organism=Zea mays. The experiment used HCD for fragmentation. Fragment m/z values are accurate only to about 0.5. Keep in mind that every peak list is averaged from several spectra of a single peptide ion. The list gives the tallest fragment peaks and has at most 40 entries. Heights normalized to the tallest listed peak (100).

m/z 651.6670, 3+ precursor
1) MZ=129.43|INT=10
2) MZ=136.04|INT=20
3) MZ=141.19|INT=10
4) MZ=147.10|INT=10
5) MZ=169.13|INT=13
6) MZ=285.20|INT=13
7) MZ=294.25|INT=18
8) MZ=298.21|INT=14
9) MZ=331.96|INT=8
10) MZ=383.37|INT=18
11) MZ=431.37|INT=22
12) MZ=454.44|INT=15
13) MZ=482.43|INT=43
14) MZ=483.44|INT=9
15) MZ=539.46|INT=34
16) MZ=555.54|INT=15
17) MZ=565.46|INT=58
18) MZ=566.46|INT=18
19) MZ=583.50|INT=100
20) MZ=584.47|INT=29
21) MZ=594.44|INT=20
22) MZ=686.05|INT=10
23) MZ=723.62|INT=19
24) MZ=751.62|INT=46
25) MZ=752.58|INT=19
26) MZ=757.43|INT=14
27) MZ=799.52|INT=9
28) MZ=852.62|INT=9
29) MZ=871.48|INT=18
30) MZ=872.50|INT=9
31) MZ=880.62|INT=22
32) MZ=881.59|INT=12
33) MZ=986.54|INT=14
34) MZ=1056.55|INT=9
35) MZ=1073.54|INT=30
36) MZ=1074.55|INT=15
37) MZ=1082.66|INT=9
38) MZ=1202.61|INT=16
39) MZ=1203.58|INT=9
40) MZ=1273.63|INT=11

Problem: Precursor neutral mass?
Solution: 1951.979 Da; that is (m/z − 1.00728) times 3.

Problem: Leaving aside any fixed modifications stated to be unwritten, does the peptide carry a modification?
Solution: No reportable modification.

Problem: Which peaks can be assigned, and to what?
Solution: 583.50 = b5, 565.46 = b5-H2O, 751.62 = b7, 482.43 = b4, 1073.54 = y8, 584.47 = b5 M+1, 431.37 = y3, 880.62 = b8, 594.44 = y4, 752.58 = b7 M+1, 723.62 = a7, 383.37 = b3, 871.48 = y6, 294.25 = y2, 1202.61 = y9, 1074.55 = y8 M+1, 454.44 = a4, 986.54 = y7, 757.43 = y5, 881.59 = b8 M+1, 1273.63 = y10, 147.10 = y1, 686.05 = y11++, 1056.55 = y8-NH3, 483.44 = b4 M+1, 1203.58 = y9 M+1, 1082.66 = b10, 872.50 = y6 M+1

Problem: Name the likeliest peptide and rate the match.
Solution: RIIVTPAESDNYYHFK
Certainty: 99%

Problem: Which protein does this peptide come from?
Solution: Nitrate reductase [NADH] 1 (NNR1, P17571), residues 22 to 37.

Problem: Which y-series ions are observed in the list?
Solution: y1, y2, y3, y4, y5, y6, y7, y8, y9, y10 and y11.

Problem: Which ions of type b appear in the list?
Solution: b3, b4, b5, b7, b8 and b10.

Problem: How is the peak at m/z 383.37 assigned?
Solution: The signal at m/z 383.37 is annotated b3: the first 3 residues (RII), charge 1+.